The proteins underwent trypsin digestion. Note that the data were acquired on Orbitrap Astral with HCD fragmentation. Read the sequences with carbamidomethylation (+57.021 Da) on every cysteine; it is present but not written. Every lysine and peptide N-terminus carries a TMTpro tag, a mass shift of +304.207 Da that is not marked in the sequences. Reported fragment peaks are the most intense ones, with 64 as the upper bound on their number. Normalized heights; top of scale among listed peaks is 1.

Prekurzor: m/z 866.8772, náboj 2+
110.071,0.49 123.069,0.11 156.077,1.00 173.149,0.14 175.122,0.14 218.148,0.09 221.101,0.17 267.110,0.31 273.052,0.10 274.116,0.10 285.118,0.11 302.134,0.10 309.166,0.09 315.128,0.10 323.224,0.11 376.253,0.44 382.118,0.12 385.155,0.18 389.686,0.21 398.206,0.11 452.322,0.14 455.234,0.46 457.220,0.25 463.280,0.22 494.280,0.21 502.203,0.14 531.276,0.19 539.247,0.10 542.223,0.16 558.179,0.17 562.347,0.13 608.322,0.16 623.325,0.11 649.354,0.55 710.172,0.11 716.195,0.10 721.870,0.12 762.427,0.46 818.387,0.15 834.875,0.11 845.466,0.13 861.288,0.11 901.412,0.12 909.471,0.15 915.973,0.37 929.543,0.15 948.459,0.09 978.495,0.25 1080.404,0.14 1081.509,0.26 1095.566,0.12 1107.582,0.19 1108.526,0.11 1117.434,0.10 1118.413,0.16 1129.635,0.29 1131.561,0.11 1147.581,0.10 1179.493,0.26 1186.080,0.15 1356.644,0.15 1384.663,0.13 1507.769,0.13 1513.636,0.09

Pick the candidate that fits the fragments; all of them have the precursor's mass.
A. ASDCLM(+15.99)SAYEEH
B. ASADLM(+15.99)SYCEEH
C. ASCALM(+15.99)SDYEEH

Final answer: B, ASADLM(+15.99)SYCEEH. Matched b and y ions: 4 for A, 7 for B and 5 for C.

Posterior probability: 99%
Fragment annotation: 110.071: Imm-H | 156.077: y1 | 267.110: y2-H2O | 285.118: y2 | 376.253: b1 | 463.280: b2 | 649.354: b4 | 762.427: b5 | 834.875: prec-CH4SO²⁺ | 845.466: b6-CH4SO | 909.471: b6 | 978.495: b7-H2O | 1095.566: b8-CH4SO